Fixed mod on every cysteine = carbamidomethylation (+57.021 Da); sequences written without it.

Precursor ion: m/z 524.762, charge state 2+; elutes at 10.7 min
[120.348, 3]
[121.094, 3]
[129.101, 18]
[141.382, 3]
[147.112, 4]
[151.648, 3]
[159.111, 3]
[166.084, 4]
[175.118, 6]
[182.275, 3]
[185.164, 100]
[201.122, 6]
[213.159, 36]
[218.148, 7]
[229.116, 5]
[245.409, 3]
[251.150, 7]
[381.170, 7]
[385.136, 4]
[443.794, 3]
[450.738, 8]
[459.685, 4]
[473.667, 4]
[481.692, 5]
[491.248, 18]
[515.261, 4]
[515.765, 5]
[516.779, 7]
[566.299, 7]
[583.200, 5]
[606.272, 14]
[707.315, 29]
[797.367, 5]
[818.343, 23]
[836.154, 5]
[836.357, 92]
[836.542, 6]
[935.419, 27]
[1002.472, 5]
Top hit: IVETDGSEAK
Confidence in the match: 0.99
Formula: C43H73N11O19
Theoretical neutral mass: 1047.5084 Da
Intensity explained: 76%
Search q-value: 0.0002
Protein's organism: Caenorhabditis elegans
Residues whose order the peaks leave open: G6-E8
Ions assigned:
  129.101 y1-H2O
  147.112 y1
  185.164 a2
  201.122 y2-NH3
  213.159 b2
  218.148 y2
  229.116 int VE
  491.248 y5
  606.272 y6
  707.315 y7
  818.343 y8-H2O
  836.357 y8
  935.419 y9

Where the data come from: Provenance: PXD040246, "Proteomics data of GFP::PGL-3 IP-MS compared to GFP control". The sample comes from Caenorhabditis elegans. The sample: material: embryos; treatment: heat stress (26 °C); extract: GFP-Trap immunoprecipitation. Peptides were produced with trypsin as the protease. These are HCD spectra acquired on Orbitrap Exploris 480.